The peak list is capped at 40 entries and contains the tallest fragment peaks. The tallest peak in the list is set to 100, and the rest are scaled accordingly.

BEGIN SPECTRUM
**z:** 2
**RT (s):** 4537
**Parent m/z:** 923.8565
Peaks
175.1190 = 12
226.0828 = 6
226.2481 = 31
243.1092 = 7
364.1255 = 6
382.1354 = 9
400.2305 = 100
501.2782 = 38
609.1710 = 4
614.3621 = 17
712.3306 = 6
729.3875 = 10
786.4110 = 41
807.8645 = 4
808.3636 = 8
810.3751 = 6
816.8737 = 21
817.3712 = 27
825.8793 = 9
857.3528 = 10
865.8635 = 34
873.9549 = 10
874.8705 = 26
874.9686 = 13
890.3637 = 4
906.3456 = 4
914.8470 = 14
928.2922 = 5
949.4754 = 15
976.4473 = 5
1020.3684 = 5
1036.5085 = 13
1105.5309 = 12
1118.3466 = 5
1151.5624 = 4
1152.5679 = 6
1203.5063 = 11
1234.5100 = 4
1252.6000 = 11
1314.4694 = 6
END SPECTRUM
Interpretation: QNS[+79.9663]SFS[+79.9663]SYGDLTPQR
Probability correct: 65%
Could also be: QNSS[+79.9663]FS[+79.9663]SYGDLTPQR (confidence 30%)
These differ only in where the modification sits.
Assignments (best match): {"y1": 175.1190, "y3": 400.2305, "y4": 501.2782, "y5": 614.3621, "y6": 729.3875, "y7": 786.4110, "y8": 949.4754, "y9": 1036.5085, "y10": 1203.5063, "b2": 243.1092, "y10-H3PO4": 1105.5309, "y11-H3PO4": 1252.6000, "b2-NH3": 226.0828, "prec-H3PO4++": 874.8705, "prec-H2O++": 914.8470}

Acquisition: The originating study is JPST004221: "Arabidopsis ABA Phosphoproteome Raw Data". Organism of origin: Arabidopsis thaliana. Experimental condition: strain: Col-0; genotype: wild type; material: root; treatment: abscisic acid (ABA); dose: 50 µM; time: 0 min; extract: phosphopeptide enrichment (HAMMOC). Peptides were produced with trypsin as the protease. Data were collected with HCD fragmentation on Q Exactive.